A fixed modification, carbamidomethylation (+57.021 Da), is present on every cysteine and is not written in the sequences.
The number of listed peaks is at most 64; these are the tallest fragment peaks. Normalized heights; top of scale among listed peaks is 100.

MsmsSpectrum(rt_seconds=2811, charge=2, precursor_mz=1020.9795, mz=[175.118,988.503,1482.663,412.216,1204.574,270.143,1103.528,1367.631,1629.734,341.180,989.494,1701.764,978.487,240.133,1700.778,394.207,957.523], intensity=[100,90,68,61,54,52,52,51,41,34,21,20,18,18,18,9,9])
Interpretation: TPAAAFDYTDGAAEGEVSLR 90%
Mods: none | Error: +0.4 ppm | Intensity explained: 90% | Bond coverage: 9 of 19 | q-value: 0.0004 | Precursor neutral mass: 2039.944 Da | Stretches of unproven order: T1-A3, G11-L19
Ions assigned: y1+ (175.118), internal PAA (240.133), b3+ (270.143), b4+ (341.180), b5-H2O+ (394.207), b5+ (412.216), y10+ (988.503), y11+ (1103.528), y12+ (1204.574), y13+ (1367.631), y14+ (1482.663), y15+ (1629.734), y16+ (1700.778)

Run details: Sample conditions: organism: Homo sapiens; material: dental calculus (ancient). The proteins had been digested by trypsin. MS used: Q Exactive HF.